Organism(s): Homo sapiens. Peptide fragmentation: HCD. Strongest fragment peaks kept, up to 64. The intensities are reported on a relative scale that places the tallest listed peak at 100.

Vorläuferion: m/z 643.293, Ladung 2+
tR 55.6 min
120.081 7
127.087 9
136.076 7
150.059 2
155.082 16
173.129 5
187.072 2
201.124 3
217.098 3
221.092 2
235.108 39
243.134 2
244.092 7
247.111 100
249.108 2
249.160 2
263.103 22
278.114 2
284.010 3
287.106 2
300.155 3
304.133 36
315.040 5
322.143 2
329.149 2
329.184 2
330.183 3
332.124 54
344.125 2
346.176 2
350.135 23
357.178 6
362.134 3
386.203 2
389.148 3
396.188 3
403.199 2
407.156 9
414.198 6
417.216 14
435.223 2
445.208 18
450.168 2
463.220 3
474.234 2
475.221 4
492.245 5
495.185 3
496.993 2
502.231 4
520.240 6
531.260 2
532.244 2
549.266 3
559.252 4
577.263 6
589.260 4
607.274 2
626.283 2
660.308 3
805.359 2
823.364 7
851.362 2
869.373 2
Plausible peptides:
1. DFSIYGGELGPM (99%)
Modifications: none
Calculated monoisotopic mass: 1284.5696 Da
From protein: Long-chain-fatty-acid--CoA ligase ACSBG2 (ACSBG2, Q5FVE4)
Observed mass: 1284.571 Da
Residues whose order the peaks leave open: D1-F2, G6-E8
Annotation: 150.06 = y1 | 247.11 = y2 | 304.13 = y3 | 417.22 = y4 | 660.31 = y7 | 823.36 = y8 | 263.10 = b2 | 350.14 = b3 | 463.22 = b4 | 626.28 = b5 | 869.37 = b8 | 805.36 = y8-H2O | 332.12 = b3-H2O | 445.21 = b4-H2O | 851.36 = b8-H2O | 235.11 = a2 | 322.14 = a3 | 435.22 = a4 | 127.09 = int GP-CO | 155.08 = int GP | 173.13 = int SI-CO | 187.07 = int GE | 201.12 = int SI | 221.09 = int YG | 243.13 = int EL | 244.09 = int GGE | 278.11 = int YGG | 300.16 = int GEL | 357.18 = int GGEL | 407.16 = int YGGE | 120.08 = imm(F) | 136.08 = imm(Y)